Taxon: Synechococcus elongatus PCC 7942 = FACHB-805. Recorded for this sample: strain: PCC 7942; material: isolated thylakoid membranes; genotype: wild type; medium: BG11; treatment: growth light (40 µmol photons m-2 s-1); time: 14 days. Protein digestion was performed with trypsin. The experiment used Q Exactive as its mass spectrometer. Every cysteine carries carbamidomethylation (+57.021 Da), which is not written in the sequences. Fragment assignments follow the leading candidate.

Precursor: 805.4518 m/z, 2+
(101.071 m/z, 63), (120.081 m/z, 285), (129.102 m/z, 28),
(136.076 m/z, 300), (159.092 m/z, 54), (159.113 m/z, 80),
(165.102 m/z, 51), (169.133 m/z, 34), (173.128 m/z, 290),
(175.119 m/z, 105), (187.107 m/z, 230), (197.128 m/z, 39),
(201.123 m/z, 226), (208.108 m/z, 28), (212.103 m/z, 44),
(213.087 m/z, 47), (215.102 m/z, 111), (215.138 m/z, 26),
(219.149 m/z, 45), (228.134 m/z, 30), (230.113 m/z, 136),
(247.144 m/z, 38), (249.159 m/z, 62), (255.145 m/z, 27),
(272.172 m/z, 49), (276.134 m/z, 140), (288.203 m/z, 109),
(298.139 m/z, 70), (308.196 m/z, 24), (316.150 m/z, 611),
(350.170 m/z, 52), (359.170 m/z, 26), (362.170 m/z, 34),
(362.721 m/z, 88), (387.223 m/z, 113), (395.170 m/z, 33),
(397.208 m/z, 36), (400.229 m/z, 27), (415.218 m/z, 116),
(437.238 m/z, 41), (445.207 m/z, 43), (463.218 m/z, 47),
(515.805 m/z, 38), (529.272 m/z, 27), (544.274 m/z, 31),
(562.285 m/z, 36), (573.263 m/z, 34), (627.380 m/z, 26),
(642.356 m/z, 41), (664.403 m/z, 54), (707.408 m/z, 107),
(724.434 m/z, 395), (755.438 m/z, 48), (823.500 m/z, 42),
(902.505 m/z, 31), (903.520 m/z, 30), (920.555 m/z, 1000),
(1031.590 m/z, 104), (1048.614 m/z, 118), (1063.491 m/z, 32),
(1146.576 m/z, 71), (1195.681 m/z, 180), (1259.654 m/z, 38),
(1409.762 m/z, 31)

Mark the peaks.
175.119 y1, 288.203 y2, 627.380 y5, 724.434 y6, 823.500 y7, 920.555 y8, 1048.614 y9, 1195.681 y10, 201.123 b2, 316.150 b3, 415.218 b4, 562.285 b5, 707.408 y6-17, 903.520 y8-17, 1031.590 y9-17, 515.805 y9-18(2+), 298.139 b3-18, 397.208 b4-18, 544.274 b5-18, 173.128 a2, 387.223 a4, 169.133 PV-28 internal, 187.107 VD-28 internal, 197.128 PV internal, 215.102 VD internal, 219.149 VF-28 internal, 247.144 VF internal, 276.134 FQ internal, 308.196 PPL internal, 362.170 DVF internal, 437.238 PPLE internal, 101.071 Imm-Q, 120.081 Imm-F

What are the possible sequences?
TVDVFQPVPPLELR - 99%

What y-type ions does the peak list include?
y1, y2, y5, y6, y7, y8, y9 and y10.